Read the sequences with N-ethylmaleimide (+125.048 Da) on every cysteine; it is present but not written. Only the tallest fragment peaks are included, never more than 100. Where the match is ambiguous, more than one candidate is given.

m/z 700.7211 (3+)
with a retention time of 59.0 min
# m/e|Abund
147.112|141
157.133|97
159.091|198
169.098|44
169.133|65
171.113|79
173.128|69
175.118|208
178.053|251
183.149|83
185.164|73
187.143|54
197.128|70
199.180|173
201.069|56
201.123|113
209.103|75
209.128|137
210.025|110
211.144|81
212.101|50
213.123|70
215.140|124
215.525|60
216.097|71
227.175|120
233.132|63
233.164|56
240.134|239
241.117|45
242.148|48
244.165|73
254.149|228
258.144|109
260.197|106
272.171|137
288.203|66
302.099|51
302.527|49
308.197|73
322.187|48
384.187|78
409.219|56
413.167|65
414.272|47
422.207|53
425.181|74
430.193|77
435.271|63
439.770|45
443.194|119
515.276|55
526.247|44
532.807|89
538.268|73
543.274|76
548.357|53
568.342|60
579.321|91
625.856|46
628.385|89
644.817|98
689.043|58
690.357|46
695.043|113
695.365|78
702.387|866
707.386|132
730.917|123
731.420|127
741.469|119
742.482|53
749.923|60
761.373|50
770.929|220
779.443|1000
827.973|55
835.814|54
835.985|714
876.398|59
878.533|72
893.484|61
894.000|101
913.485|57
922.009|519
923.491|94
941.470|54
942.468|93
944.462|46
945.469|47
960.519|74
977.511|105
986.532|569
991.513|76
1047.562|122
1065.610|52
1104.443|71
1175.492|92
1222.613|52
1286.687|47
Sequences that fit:
- KEGDLPPLWWHIVTRPR (prob. 0.99)
PTMs: none | Formula: C99H150N28O23 | Monoisotopic mass: 2099.1429 Da | Precursor error: -0.7 ppm | Explained intensity: 49% | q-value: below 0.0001 | From protein: NADH dehydrogenase [ubiquinone] 1 beta subcomplex subunit 9 (Ndufb9, B5DER0) | Species: Rattus norvegicus | Neutral mass: 2099.141 Da | Residues the ladder does not order: P7-L8, V13-R15
Assignments:
ion	m/z
y12++	779.443
y13++	835.985
y16++	986.532
y15++	922.009
b2-H2O	240.134
y12-NH3++	770.929
y1	175.118
W immonium	159.091
y2	272.171
y11++ 13C	731.420
y11++	730.917
y6	741.469
prec-NH3+++	695.043
VT internal	201.123
b2	258.144
y16-H2O++	977.511
y8++	532.807
y5	628.385
LP-CO internal	183.149
LP internal	211.144
b4	430.193
b5	543.274
LPP internal	308.197
y7	878.533
VT-CO internal	173.128
b4-NH3	413.167
y14++	893.484
y15-NH3++	913.485
b10	1222.613
EGD internal	302.099
y9++	625.856
y7++	439.770
b2-NH3	241.117
b5-NH3	526.247

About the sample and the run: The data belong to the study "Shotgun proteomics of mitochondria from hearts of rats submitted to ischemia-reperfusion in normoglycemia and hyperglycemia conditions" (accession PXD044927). Taxon: Rattus norvegicus. Proteolysis was carried out with trypsin. The instrument used was Q Exactive HF.